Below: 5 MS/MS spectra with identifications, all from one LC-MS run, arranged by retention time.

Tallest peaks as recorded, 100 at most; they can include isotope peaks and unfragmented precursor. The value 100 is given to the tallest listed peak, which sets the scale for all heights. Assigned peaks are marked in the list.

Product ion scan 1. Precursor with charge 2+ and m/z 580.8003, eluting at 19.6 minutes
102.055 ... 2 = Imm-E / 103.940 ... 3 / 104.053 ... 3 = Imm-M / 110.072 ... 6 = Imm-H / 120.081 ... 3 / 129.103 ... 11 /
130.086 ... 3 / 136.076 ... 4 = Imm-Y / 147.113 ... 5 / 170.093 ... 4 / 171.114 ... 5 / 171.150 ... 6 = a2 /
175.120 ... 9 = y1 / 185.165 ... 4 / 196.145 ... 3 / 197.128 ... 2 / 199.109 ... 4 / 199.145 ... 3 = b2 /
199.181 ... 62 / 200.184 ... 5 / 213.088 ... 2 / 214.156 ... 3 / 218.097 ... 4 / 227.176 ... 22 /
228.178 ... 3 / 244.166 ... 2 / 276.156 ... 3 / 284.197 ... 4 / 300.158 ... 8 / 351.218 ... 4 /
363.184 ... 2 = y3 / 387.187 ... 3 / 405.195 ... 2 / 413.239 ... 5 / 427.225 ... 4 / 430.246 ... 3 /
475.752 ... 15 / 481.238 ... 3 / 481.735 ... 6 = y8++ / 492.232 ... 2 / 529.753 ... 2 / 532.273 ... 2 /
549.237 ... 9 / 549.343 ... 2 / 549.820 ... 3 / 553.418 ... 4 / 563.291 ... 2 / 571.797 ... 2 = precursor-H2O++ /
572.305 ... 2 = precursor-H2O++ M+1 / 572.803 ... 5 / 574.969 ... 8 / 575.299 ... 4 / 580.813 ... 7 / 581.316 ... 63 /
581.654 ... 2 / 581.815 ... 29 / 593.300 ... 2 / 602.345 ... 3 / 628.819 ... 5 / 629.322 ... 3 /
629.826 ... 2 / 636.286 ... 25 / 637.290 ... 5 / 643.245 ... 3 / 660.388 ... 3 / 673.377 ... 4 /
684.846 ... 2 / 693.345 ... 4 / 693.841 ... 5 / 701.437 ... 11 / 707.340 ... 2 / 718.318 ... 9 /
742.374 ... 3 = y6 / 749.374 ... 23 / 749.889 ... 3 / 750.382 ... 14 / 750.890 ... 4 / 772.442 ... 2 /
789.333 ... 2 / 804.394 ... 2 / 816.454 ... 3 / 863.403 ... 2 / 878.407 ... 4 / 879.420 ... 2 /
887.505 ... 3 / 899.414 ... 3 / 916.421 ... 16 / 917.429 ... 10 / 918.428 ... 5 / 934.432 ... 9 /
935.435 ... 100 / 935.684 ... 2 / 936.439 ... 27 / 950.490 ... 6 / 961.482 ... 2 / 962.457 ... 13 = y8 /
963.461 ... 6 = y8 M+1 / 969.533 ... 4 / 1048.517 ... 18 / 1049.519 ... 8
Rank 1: VVGYEIHMGR
Probability: 0.90

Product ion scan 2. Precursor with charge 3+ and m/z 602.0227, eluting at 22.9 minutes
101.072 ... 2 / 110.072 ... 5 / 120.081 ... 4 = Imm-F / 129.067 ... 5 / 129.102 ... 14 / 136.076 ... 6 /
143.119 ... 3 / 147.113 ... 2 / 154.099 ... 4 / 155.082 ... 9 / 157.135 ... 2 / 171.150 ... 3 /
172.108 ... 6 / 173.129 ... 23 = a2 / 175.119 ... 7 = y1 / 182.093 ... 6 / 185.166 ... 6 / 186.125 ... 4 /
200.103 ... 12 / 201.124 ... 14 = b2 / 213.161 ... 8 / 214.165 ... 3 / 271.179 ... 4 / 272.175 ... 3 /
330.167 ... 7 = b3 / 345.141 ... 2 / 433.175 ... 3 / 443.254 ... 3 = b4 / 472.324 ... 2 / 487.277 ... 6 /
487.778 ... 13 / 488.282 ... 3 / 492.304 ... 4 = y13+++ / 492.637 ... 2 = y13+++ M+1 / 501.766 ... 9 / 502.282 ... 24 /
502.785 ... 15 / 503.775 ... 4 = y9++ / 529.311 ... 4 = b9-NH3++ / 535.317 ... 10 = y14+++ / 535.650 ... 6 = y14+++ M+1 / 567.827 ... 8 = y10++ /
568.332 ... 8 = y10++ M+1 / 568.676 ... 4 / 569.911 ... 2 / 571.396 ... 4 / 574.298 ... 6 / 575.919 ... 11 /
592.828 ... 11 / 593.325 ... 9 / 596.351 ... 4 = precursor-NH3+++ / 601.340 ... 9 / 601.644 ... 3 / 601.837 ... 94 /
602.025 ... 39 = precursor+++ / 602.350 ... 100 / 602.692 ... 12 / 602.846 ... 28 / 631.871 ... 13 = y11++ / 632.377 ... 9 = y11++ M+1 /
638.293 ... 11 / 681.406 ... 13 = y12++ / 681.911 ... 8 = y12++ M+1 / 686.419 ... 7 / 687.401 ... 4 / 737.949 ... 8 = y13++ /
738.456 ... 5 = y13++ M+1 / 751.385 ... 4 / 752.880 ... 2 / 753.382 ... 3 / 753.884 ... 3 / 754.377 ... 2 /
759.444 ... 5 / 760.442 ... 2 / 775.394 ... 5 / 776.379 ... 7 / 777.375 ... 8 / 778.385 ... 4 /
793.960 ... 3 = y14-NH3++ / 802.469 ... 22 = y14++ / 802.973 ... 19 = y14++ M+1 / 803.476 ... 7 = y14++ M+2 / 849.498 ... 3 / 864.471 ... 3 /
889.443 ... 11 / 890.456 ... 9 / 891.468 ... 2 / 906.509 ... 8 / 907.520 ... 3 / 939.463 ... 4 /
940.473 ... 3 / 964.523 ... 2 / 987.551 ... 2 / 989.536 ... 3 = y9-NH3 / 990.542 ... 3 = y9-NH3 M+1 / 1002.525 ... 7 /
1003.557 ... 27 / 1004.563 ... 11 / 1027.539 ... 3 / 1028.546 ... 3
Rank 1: TVELVKKEFASLRAGR
Probability: 0.99

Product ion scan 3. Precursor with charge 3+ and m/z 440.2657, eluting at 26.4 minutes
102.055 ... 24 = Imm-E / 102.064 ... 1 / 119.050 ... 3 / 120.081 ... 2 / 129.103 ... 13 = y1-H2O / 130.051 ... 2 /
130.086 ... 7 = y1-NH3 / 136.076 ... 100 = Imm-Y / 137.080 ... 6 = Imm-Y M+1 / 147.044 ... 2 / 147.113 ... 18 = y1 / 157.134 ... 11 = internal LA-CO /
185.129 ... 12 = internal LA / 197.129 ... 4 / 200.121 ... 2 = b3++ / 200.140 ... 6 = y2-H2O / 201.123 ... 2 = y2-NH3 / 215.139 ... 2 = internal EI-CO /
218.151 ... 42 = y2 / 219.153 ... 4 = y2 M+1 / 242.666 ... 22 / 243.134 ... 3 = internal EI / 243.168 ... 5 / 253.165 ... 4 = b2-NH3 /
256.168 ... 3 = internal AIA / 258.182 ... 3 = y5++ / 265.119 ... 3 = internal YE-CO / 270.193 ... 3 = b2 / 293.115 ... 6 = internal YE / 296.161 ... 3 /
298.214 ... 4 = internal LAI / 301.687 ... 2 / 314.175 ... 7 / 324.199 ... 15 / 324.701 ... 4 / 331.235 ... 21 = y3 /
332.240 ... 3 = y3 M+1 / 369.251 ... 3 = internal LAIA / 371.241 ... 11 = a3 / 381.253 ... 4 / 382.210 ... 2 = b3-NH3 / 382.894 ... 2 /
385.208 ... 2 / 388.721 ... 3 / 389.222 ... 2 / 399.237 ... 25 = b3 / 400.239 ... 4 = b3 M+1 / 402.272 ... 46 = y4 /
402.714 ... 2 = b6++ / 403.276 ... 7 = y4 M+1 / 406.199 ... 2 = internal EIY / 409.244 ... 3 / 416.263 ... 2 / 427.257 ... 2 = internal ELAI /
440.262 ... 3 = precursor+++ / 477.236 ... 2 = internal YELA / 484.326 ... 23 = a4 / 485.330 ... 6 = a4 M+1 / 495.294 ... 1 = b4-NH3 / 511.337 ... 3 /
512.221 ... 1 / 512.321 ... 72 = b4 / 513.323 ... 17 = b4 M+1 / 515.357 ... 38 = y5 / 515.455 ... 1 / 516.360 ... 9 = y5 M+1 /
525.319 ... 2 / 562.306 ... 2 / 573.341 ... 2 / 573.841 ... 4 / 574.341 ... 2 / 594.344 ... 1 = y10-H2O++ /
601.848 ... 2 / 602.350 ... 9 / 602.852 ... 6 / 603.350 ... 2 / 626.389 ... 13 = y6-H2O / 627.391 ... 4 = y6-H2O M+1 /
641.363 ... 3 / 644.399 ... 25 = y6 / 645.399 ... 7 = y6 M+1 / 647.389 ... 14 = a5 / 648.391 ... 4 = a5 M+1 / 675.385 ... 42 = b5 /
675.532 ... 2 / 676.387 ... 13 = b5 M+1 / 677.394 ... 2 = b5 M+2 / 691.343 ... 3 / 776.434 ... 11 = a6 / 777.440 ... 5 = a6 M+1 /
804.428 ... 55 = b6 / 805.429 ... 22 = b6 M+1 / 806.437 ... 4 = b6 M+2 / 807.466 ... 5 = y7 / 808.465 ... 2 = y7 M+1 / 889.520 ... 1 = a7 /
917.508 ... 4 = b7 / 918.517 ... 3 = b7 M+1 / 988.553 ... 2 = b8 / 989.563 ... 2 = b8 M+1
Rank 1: IREIYELAIAK
Probability: 0.99

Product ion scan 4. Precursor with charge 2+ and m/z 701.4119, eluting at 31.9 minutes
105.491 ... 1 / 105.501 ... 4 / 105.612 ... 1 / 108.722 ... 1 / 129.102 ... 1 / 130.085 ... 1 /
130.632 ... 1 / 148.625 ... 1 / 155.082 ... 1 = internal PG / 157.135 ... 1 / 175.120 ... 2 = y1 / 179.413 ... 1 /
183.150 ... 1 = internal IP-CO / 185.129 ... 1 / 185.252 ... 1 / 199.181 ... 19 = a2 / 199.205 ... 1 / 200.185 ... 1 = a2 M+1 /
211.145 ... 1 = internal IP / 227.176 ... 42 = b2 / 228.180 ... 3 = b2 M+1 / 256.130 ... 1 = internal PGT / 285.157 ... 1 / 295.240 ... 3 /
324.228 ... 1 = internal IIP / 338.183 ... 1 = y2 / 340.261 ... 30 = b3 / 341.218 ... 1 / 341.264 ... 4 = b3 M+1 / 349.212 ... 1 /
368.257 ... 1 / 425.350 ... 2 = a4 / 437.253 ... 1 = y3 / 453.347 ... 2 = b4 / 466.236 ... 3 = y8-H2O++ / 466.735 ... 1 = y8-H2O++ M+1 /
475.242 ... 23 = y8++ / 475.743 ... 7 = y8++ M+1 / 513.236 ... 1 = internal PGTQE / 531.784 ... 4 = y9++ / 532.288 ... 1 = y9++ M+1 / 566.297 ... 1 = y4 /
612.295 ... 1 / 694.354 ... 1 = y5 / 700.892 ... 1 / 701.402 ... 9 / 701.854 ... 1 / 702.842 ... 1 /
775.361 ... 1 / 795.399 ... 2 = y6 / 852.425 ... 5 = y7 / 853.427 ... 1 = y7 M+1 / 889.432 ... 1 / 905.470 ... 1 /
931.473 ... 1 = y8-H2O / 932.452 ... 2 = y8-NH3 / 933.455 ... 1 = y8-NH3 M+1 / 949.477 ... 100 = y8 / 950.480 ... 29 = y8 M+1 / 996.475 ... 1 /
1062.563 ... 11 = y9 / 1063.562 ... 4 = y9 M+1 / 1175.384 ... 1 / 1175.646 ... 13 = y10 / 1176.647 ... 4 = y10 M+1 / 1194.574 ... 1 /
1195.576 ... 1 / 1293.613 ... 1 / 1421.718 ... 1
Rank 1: LIIIPGTQEVYR
Probability: 0.99

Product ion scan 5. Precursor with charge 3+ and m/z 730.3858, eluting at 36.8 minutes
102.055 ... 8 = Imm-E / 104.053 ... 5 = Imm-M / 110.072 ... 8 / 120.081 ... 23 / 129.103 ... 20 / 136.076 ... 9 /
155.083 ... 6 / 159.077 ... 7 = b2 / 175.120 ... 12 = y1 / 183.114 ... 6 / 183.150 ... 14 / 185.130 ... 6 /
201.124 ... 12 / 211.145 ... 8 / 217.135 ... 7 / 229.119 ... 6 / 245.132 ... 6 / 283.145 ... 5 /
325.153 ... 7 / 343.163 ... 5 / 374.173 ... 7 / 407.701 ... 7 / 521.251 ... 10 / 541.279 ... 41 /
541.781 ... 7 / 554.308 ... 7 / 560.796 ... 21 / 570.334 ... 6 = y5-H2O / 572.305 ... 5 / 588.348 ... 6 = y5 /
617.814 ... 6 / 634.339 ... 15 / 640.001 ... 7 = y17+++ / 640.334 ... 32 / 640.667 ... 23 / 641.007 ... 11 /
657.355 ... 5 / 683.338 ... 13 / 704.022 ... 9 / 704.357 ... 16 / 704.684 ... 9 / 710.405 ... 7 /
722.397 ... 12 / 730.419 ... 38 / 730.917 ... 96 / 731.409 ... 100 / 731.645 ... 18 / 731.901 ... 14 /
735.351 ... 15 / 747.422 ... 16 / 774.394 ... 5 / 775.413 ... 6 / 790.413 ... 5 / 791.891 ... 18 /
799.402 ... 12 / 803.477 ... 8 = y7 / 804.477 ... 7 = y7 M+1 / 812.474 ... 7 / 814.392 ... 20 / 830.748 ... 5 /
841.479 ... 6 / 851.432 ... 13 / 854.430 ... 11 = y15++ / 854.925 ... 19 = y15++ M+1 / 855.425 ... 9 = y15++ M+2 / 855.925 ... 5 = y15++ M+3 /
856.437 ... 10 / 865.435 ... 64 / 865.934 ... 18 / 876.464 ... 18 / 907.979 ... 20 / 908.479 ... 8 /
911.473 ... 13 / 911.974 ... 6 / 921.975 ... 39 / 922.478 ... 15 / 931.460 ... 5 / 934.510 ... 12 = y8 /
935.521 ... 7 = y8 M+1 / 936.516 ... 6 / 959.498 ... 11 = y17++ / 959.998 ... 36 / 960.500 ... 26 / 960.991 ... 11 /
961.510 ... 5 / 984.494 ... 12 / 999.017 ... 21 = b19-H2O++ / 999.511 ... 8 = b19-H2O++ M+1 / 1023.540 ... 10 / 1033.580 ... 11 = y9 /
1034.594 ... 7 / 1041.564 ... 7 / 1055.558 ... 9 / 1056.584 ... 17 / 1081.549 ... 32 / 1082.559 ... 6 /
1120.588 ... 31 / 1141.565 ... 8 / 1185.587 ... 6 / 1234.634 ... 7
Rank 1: TGIPLEDGEMIVMSKSLNVR
Probability: 0.90

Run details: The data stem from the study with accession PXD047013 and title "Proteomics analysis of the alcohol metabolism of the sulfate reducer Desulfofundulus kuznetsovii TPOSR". Species: Desulfofundulus sp. TPOSR. Sample conditions: strain: TPOSR (DSM 110707); genome: GCF_011393055.1; material: cells; treatment: lactate (20 mM) as electron donor; time: mid-exponential phase. The proteins had been digested by trypsin. For these measurements the instrument was Orbitrap Exploris 480 and fragmentation was done by HCD.